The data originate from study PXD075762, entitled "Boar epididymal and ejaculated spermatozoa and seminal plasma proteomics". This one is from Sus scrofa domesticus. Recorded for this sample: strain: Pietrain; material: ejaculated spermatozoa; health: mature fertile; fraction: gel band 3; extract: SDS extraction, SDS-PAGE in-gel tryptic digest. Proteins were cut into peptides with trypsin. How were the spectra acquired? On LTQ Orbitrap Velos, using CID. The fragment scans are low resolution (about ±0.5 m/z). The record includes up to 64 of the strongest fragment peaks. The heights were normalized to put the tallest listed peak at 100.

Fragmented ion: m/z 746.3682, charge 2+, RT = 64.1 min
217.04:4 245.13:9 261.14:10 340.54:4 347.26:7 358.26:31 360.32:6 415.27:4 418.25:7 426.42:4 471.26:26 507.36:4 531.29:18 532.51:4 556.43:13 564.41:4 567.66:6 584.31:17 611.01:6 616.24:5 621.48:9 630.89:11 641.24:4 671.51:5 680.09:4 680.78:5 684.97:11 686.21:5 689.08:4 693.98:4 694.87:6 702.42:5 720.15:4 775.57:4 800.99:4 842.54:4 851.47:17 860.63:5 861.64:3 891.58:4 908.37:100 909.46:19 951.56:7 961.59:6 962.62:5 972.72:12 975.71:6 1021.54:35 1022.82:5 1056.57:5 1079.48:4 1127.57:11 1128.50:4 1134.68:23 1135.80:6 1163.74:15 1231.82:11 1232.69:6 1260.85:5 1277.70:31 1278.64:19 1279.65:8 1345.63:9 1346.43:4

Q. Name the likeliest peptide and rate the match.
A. DEILLGDDGGFVNK, firm, 99%

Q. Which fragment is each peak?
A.
y2: 261.14
y3: 360.32
y4: 507.36
y5: 564.41
y6: 621.48
y8: 851.47
y8++: 426.42
y9: 908.37
y10: 1021.54
y11: 1134.68
y13++: 689.08
b2: 245.13
b3: 358.26
b4: 471.26
b5: 584.31
b6: 641.24
b12: 1231.82
b13: 1345.63
y9-NH3: 891.58
a2: 217.04
a5: 556.43
y9 M+1: 909.46
y11 M+1: 1135.80
b12 M+1: 1232.69

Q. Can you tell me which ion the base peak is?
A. At m/z 908.37 the ion is y9, which denotes the last 9 residues (GDDGGFVNK), charge 1+.

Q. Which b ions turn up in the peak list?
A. b2, b3, b4, b5, b6, b12 and b13.

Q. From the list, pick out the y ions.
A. y2, y3, y4, y5, y6, y8, y9, y10, y11 and y13.

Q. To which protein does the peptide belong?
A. WD repeat domain 64 (A0A4X1TGH0), residues 226 to 239; number of other genes with the same peptide: 12.